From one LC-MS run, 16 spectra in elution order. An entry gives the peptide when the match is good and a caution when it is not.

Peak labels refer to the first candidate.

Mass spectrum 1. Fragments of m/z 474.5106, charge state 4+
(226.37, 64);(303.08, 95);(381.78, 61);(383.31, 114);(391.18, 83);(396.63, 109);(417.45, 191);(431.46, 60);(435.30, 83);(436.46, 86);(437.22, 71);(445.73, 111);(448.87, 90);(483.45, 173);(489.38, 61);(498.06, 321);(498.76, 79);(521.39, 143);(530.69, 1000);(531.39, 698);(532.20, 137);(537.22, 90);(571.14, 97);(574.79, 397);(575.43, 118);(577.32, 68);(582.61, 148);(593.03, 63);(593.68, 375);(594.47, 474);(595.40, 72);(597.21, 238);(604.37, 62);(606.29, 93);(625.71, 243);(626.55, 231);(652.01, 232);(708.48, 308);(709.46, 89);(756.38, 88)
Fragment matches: y9++ at 530.69 | y10++ at 594.47 | b15+++ at 574.79 | b6 or y12++ at 708.48 | y11++ at 652.01 | y7++ at 417.45 | b8++ at 483.45 | y9-H2O++ at 521.39 | b5-H2O at 575.43 | b3 at 383.31 | y10+++ at 396.63 | y2 at 303.08 | y5 at 606.29 | y6++ at 381.78
Peptide call: LRLPLDKEPARECAQR
Estimated probability: 90%
Also possible: n/a
From protein: Plectin (PLEC, Q15149)
Protein positions: 1144-1159

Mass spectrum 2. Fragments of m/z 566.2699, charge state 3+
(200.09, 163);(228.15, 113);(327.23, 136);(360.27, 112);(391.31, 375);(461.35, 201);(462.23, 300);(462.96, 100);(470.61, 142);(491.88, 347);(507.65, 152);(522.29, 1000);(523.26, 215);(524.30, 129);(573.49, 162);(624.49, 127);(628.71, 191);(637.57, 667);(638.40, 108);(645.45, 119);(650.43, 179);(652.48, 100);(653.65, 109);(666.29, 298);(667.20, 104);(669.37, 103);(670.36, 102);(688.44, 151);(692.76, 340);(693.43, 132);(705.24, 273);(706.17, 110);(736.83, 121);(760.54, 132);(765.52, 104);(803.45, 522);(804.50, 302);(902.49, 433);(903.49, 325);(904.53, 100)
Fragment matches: y4 at 522.29 | y10++ at 637.57 | y3 at 391.31 | y8++ or y12+++ at 491.88 | y4 isotope at 523.26 | y5 at 650.43 | y9++ at 573.49 | y12++ at 736.83 | y6 at 765.52
Peptide call: [-17.0265]-QLAQKYNCDKMICR
Estimated probability: 90%
Also possible: n/a
From protein: Ubiquitin-ribosomal protein eL40 fusion protein (UBA52, P62987)
Protein positions: 84-97

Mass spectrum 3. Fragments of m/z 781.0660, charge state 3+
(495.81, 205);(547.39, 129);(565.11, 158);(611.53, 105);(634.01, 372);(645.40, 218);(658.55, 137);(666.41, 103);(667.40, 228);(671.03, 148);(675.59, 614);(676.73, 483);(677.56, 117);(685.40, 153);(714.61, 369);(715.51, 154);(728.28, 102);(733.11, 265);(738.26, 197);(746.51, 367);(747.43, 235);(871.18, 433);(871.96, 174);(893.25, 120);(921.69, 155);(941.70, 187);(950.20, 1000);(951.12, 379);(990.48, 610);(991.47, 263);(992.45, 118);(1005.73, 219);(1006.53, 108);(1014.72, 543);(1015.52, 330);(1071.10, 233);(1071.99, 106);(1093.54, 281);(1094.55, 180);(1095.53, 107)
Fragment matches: y17++ at 950.20 | y12++ at 675.59 | y9 at 990.48 | y18++ at 1014.72 | y15++ at 871.18 | y17+++ at 634.01 | y19+++ at 714.61 | y7 at 746.51 | y10 at 1093.54 | y13++ at 733.11 | y9 isotope at 991.47 | y19++ at 1071.10 | y6 at 645.40 | y9++ at 495.81 | y20+++ at 738.26 | y10 isotope at 1094.55 | y16++ at 921.69 | y10++ at 547.39 | y11++ at 611.53
Peptide call: EAIEGTYIDKKCPFTGNVSIR
Estimated probability: 90%
Also possible: n/a
From protein: Small ribosomal subunit protein uS17 (RPS11, P62280)
Protein positions: 49-69

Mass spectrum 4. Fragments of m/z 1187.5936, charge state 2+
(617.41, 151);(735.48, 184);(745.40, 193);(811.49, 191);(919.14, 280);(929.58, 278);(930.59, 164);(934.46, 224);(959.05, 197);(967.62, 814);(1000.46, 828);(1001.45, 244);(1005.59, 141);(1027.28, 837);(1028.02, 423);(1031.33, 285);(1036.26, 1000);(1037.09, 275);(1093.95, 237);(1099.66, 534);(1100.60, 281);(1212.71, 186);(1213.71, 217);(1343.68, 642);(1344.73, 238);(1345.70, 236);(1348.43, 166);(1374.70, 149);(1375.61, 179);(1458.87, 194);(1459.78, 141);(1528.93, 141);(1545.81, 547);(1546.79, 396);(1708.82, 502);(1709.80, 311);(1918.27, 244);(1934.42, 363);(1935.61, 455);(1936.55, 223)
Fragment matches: y18++ at 1036.26 | y9 at 1000.46 | y17++ at 967.62 | y12 at 1343.68 | y14 at 1545.81 | y10 at 1099.66 | y15 at 1708.82 | y14 isotope at 1546.79 | y15 isotope at 1709.80 | b9 at 1031.33 | y10 isotope at 1100.60 | y16++ at 919.14 | y8 at 929.58 | y9 isotope at 1001.45 | y12 isotope at 1344.73 | y19++ at 1093.95 | y13 at 1458.87 | y6 at 745.40 | b7-H2O at 811.49 | y11 at 1212.71 | y8 isotope at 930.59 | y5 at 617.41 | b12 at 1374.70 | y13 isotope at 1459.78
Peptide call: STDHPKYSDMIVAAIQAEKNR
Estimated probability: 99%
Also possible: n/a
Monoisotopic mass: 2373.1747 Da
Precursor mass error: -0.9 ppm
Intensity explained: 66%
Bonds covered: 14 of 20
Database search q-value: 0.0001
From protein: Histone H1.0 (H1-0, P07305)
Protein positions: 22-42

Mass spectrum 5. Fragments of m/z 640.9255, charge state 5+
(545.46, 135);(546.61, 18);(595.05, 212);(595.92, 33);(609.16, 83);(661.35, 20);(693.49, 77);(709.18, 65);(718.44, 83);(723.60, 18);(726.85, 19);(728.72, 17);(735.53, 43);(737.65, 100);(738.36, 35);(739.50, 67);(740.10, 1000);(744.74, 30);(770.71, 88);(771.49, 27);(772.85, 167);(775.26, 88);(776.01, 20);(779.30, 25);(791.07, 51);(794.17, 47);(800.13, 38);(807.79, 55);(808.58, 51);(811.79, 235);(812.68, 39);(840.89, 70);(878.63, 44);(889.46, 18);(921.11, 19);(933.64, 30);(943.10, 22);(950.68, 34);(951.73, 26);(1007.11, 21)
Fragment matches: y22+++ at 811.79 | y11++ at 595.05 | y10++ at 545.46 | y14++ at 737.65 | y15++ at 794.17 | b17++ at 950.68 | b18++ at 1007.11
Peptide call: NMSVHLSPCFRDVQIGDIVTVGECRPLSK
Estimated probability: 90%
Also possible: n/a
From protein: Small ribosomal subunit protein uS17 (RPS11, P62280)
Protein positions: 108-136

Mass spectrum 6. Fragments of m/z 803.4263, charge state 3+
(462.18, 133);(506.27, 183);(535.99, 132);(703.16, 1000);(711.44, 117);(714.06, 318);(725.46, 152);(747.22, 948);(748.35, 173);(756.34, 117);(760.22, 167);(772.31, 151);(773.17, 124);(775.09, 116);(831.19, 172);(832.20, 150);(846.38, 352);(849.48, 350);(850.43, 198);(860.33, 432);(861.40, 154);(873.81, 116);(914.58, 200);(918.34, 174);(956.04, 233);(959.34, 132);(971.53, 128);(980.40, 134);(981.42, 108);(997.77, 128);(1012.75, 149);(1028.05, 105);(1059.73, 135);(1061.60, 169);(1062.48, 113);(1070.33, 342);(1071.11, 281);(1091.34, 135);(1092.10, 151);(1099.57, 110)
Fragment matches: y8 at 747.22 | b15++ at 860.33 | y9 at 846.38 | y17++ at 914.58 | y8 isotope at 748.35 | b12++ at 725.46 | b19++ at 1059.73 | y20++ at 1091.34 | y10 at 959.34
Peptide call: IIQLLDDYPKCFIVGADNVGSK
Estimated probability: 90%
Also possible: n/a

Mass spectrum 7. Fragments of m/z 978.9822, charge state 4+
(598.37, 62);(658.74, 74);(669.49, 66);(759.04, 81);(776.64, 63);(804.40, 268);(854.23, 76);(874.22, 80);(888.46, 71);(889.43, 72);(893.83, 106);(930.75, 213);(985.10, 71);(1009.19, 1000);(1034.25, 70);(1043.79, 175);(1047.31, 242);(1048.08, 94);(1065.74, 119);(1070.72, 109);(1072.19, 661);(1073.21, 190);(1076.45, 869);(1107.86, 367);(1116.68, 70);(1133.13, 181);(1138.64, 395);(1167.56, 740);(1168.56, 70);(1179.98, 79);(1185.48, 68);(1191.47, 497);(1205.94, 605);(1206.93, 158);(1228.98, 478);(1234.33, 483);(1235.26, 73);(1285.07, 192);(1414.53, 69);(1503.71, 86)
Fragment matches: y28+++ at 1009.19 | y30+++ or b21-H2O++ at 1076.45 | y32+++ at 1167.56 | y19++ at 1072.19 | y22++ at 1205.94 | y23++ at 1234.33 | y34+++ at 1228.98 | y31+++ at 1138.64 | y20++ at 1107.86 | y22+++ at 804.40 | y29+++ at 1047.31 | y16++ at 930.75 | y24++ at 1285.07 | y18++ at 1043.79 | b14 at 1503.71 | b8 at 889.43 | b6-H2O at 669.49
Peptide call: TQLASWSDPTEETGPVAGILDTETLEKVSITEAMHR
Estimated probability: 90%
Also possible: n/a
Monoisotopic mass: 3911.9099 Da
Precursor mass error: -2.6 ppm
Intensity explained: 73%
Bonds covered: 12 of 35
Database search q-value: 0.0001
From protein: Plectin (PLEC, Q15149)
Protein positions: 4402-4437

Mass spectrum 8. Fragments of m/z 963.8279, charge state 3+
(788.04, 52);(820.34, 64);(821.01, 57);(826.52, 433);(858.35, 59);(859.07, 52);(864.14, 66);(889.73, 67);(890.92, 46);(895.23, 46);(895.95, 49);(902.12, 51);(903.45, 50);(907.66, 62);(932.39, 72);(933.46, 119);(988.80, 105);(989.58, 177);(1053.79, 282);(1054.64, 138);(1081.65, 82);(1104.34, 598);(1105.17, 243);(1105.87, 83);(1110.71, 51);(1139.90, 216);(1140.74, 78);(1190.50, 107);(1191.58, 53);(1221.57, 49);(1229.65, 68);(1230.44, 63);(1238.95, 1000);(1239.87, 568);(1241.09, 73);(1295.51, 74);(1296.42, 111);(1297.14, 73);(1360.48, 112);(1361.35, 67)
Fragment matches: y23++ at 1238.95 | y20++ at 1104.34 | y23+++ at 826.52 | y19++ at 1053.79 | y21++ at 1139.90 | y25++ at 1360.48 | y22++ at 1190.50 | y18++ at 988.80 | y17++ at 932.39
Peptide call: AVENPTATEIQDVCSAVGLNVFLEKNK
Estimated probability: 90%
Also possible: n/a
From protein: Signal recognition particle 19 kDa protein (SRP19, P09132)
Protein positions: 40-66

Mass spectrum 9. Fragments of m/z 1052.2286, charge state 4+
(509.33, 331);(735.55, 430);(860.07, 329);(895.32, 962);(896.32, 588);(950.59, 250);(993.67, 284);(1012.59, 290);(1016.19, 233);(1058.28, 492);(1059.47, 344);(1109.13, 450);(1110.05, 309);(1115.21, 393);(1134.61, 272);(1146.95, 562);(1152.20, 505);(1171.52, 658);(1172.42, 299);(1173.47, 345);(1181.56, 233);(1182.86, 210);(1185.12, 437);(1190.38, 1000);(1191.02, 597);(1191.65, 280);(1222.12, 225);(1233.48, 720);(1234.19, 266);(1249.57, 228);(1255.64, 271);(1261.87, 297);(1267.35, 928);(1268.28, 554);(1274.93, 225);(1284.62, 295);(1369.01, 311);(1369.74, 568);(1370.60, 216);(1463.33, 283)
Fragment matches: y31+++ at 1190.38 | y8 at 895.32 | y32+++ at 1233.48 | y10 at 1171.52 | y8 isotope at 896.32 | y30+++ at 1152.20 | y9 at 1058.28 | y13++ at 735.55 | y9 isotope at 1059.47 | b4 at 509.33 | b23++ at 1369.01 | y10 isotope at 1172.42 | y11 at 1284.62 | b26+++ at 1012.59 | y22++ or b21-NH3++ at 1274.93
Peptide call: [+42.0106]-CDFTEDQTAEFKEAFQLFDRTGDGKILYSQCGDVMR
Estimated probability: 70%
Also possible: CDFTEDQTAEFK[+42.0106]EAFQLFDRTGDGKILYSQCGDVMR (15%)
Positional isomers that this scan does not fully resolve.
From protein: Myosin light polypeptide 6 (MYL6, P60660)
Protein positions: 2-37

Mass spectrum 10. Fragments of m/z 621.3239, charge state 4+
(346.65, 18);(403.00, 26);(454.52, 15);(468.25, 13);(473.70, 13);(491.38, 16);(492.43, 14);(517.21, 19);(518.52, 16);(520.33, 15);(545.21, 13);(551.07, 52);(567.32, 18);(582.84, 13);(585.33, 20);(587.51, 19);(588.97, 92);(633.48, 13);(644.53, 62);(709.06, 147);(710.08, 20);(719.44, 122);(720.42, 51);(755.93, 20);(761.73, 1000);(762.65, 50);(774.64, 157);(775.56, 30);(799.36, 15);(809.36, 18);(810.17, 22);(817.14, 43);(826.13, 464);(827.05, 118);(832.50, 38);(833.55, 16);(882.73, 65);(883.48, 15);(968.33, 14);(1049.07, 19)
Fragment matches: y20+++ at 761.73 | y14++ at 826.13 | y13++ at 774.64 | y12++ at 709.06 | b7 at 719.44 | y15+++ at 588.97 | y15++ at 882.73 | y11++ at 644.53 | y14+++ at 551.07 | b7 isotope at 720.42 | y14-H2O++ at 817.14 | b8 at 832.50 | b8 isotope at 833.55
Peptide call: SLGKYGIICMEDLIHEIYTVGK
Estimated probability: 90%
Also possible: n/a
From protein: Large ribosomal subunit protein uL30 (RPL7, P18124)
Protein positions: 178-199

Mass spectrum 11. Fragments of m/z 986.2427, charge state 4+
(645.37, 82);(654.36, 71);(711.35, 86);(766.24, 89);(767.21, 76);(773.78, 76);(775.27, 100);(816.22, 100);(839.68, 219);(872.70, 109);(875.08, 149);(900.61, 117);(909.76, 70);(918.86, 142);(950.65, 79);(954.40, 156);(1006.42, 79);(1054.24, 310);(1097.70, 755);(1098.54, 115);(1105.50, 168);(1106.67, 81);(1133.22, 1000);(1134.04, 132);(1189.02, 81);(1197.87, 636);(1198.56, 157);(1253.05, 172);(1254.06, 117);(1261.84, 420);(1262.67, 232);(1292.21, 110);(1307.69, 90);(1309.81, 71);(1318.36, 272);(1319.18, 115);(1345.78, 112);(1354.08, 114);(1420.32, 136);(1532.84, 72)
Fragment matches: y21++ at 1133.22 | y20++ at 1097.70 | y22++ at 1197.87 | y23++ at 1261.84 | y19++ at 1054.24 | y24++ at 1318.36 | b15++ at 839.68 | b10 at 1105.50 | b16++ at 875.08 | b17++ at 918.86 | b26-H2O++ at 1420.32 | y25++ at 1354.08 | y16++ at 872.70 | y15++ at 816.22 | b14++ at 775.27 | b12 at 1307.69 | b13++ at 711.35 | b10 isotope at 1106.67 | b9 at 1006.42
Peptide call: TDLRFQSSAVMALQEASEAYLVGLFEDTNLCAIHAK
Estimated probability: 90%
Also possible: n/a
From protein: Histone H3.2 (H3C15, Q71DI3)
Protein positions: 81-116

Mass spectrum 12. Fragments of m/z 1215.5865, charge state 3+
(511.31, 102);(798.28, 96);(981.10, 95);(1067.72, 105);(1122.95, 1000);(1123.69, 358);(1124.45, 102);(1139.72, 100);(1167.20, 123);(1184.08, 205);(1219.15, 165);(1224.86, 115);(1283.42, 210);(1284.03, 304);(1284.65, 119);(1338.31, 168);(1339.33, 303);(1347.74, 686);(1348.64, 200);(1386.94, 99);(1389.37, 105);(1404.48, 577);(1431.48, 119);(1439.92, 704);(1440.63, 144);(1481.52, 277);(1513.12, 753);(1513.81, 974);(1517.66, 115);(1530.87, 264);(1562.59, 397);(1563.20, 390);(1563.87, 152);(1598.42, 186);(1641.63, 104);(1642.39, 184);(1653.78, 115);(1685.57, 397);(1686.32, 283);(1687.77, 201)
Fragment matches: y27++ at 1513.12 | y26++ at 1439.92 | y24++ at 1347.74 | y25++ at 1404.48 | y28++ at 1562.59 | y31++ at 1685.57 | y23++ at 1284.03 | y21++ at 1184.08 | y15 at 1687.77 | y29++ at 1598.42 | y22++ at 1219.15 | y13 at 1517.66 | y19++ at 1067.72 | y30++ at 1641.63 | y4 at 511.31 | y7 at 798.28
Peptide call: FQSSAVM[+15.9949]ALQEACEAYLVGLFEDTNLCAIHAKR
Estimated probability: 90%
Also possible: n/a
From protein: Histone H3.1 (H3C1, P68431)
Protein positions: 85-117

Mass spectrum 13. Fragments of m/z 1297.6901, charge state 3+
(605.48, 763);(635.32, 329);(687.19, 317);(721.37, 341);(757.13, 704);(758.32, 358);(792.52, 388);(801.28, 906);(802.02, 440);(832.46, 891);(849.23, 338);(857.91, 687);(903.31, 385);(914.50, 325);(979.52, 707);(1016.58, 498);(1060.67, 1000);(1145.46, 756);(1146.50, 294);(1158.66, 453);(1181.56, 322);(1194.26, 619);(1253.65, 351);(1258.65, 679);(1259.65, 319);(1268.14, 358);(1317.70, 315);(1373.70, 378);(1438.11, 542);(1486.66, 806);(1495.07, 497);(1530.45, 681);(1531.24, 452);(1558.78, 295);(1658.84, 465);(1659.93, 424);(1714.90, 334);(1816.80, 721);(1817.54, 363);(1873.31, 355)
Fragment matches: b21++ at 1060.67 | b17++ at 801.28 | y8 at 832.46 | y14 at 1486.66 | b13++ at 605.48 | y11 or y21++ at 1145.46 | b36++ at 1816.80 | b18++ at 857.91 | b30++ at 1530.45 | y12 at 1258.65 | b28++ at 1438.11 | y10 at 1016.58 | b29++ at 1495.07 | y16 at 1658.84 | y16 isotope at 1659.93 | y9 at 903.31 | b27++ at 1373.70 | b25++ at 1268.14 | b37++ at 1873.31 | b18 at 1714.90 | b19++ at 914.50 | y22++ at 1181.56 | y12 isotope at 1259.65 | b31++ at 1558.78
Peptide call: TTSHGRVGATAAVYSAAILEYLTAEVLELAGNASKDLK
Estimated probability: 90%
Also possible: n/a
Monoisotopic mass: 3890.0425 Da
Precursor mass error: +1.5 ppm
Intensity explained: 66%
Bonds covered: 17 of 37
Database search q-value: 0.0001

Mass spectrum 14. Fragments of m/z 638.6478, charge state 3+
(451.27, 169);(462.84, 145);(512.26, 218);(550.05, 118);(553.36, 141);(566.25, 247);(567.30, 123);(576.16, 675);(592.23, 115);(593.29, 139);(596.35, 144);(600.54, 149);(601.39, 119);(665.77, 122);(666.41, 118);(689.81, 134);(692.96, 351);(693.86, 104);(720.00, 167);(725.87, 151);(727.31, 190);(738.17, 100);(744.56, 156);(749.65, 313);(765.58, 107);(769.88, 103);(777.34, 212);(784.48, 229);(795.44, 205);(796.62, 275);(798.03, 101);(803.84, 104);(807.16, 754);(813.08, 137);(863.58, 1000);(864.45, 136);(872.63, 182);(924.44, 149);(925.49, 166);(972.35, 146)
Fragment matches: y15-H2O++ at 863.58 | y12-H2O++ at 692.96 | y4 at 566.25 | b5 at 512.26 | y7-H2O at 777.34 | y7 at 795.44 | y15++ at 872.63 | y3 at 451.27 | y4 isotope at 567.30
Peptide call: GLLDLCEEVFGTADLYR
Estimated probability: 90%
Also possible: n/a
From protein: DnaJ homolog subfamily C member 9 (DNAJC9, Q8WXX5)
Protein positions: 2-18

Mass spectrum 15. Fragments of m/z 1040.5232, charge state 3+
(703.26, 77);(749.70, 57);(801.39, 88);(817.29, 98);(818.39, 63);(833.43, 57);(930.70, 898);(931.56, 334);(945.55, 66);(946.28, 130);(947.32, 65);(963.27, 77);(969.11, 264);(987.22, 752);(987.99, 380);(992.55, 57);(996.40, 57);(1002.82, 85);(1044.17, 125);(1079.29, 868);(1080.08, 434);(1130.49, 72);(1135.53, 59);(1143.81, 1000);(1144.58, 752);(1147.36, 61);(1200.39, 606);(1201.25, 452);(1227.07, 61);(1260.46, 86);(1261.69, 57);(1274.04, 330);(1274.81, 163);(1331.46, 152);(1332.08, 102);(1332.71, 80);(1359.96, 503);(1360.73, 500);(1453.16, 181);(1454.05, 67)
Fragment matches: y20++ at 1143.81 | y16++ at 930.70 | y19++ at 1079.29 | y17++ at 987.22 | y21++ at 1200.39 | y24++ at 1359.96 | y22++ at 1274.04 | y25+++ at 969.11 | y25++ at 1453.16 | y23++ at 1331.46 | b8-NH3 at 946.28 | b7-NH3 at 817.29 | b11 at 1260.46 | y26+++ at 1002.82 | b6-H2O at 703.26 | b8 at 963.27 | b10-NH3 at 1130.49 | b8-H2O at 945.55 | b8-NH3 isotope at 947.32 | b7-NH3 isotope at 818.39 | b10 at 1147.36
Peptide call: NTWGDFLEAILPLAVQAAMEENVEFRR
Estimated probability: 90%
Also possible: n/a
Monoisotopic mass: 3118.5546 Da
Precursor mass error: -2.2 ppm
Intensity explained: 62%
Bonds covered: 10 of 26
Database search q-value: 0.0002
From protein: Ribosomal oxygenase 1 (RIOX1, Q9H6W3)
Protein positions: 426-452

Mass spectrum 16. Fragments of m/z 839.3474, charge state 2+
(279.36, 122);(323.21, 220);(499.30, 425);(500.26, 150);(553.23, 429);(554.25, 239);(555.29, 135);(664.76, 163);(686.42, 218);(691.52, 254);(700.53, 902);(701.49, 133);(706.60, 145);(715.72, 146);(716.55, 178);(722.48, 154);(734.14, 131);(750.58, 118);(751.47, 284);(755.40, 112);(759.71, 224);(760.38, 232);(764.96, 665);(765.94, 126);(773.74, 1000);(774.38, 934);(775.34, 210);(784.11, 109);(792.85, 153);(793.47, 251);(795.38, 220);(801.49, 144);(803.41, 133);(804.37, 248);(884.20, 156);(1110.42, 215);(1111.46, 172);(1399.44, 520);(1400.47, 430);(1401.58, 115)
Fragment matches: b13++ at 773.74 | b12++ at 700.53 | b13-H2O++ at 764.96 | b12 at 1399.44 | b12 isotope at 1400.47 | b7 at 795.38 | b9 at 1110.42 | b9 isotope at 1111.46 | b11++ at 664.76 | y2 at 279.36
Peptide call: DCFGCLREWCDAFL
Estimated probability: 90%
Also possible: n/a
From protein: Barrier-to-autointegration factor (BANF1, O75531)
Protein positions: 76-89

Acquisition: The sample derives from Homo sapiens. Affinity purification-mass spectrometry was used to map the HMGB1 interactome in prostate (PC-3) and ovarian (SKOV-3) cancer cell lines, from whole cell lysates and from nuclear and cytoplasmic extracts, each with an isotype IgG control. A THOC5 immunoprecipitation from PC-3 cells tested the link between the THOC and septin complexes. Protease: trypsin. Spectra from LTQ Orbitrap Velos, fragmentation method CID. MS2 resolution: low (0.5 m/z tolerance).